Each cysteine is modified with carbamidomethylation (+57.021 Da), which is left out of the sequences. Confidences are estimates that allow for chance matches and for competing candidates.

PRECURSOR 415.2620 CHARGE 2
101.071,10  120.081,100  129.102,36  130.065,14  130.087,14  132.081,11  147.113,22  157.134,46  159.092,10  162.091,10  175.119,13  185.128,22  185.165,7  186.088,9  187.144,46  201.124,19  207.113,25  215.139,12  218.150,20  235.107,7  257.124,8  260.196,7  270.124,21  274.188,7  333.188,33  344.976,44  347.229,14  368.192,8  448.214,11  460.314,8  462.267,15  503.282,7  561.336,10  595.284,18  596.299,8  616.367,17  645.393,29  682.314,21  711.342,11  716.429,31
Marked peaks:
| m/z | ion |
|---|---|
| 147.11 | y1 |
| 260.20 | y2 |
| 347.23 | y3 |
| 460.31 | y4 |
| 645.39 | y6 |
| 716.43 | y7 |
| 185.13 | b2 |
| 129.10 | y1-18 |
| 130.09 | y1-17 |
| 157.13 | a2 |
| 257.12 | internal AGQ |
| 101.07 | immonium Q |
Top candidate: LAGQLSIK - high
Chemical formula: C37H68N10O11; Error: +3.1 ppm; Explained intensity: 32%; Cleavages seen: 6 of 7; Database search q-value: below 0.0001; Source protein: Uncharacterized protein (CHLRE_03g153700v5, A0A2K3DVV8); Protein's organism: Chlamydomonas reinhardtii

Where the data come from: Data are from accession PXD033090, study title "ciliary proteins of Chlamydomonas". The material is from Chlamydomonas reinhardtii. The sample: strain: 21gr (CC-1690, mt+); genotype: wild type; material: cilia. Digestion: trypsin. Mass spectrometer Q Exactive HF, fragmentation HCD.